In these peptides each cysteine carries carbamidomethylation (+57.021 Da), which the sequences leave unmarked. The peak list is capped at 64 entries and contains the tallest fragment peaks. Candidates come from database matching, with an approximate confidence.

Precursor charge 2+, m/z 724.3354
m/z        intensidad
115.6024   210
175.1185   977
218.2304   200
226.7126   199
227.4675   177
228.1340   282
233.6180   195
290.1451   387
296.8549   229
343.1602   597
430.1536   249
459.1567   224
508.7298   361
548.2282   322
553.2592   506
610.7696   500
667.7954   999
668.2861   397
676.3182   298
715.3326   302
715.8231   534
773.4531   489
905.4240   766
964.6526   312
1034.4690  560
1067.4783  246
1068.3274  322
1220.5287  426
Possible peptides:
* LNDAETQKEEDR	secure
Modified residues: none; Elemental formula: C57H94N18O26; Theoretical neutral mass: 1446.6587 Da; Precursor error: -1.7 ppm; Matched intensity: 72%; Measured neutral mass: 1446.656 Da
Assignments: 175.1185 = y1+, 228.1340 = b2+, 290.1451 = y2+, 343.1602 = b3+, 430.1536 = internal NDAE, 508.7298 = y8-H2O++, 548.2282 = y4+, 553.2592 = y9++, 610.7696 = y10++, 667.7954 = y11++, 676.3182 = y5+, 715.3326 = parent-H2O++, 715.8231 = parent-NH3++, 905.4240 = y7+, 1034.4690 = y8+, 1220.5287 = y10+

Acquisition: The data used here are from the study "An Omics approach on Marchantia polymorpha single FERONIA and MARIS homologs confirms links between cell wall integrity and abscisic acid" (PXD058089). Sample from Marchantia polymorpha. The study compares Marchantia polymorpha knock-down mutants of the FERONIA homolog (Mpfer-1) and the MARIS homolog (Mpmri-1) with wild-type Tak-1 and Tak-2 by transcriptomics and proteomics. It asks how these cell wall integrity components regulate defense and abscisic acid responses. Experimental condition: run type: fraction series; material: thallus with rhizoids; pooled conditions: Tak-1, Tak-2, Mpfer-1, Mpmri-1; extract: strong cation exchange fractionation; fraction: SCX fraction 5. enzyme=trypsin. Note that the data were acquired on Q Exactive Plus with HCD fragmentation.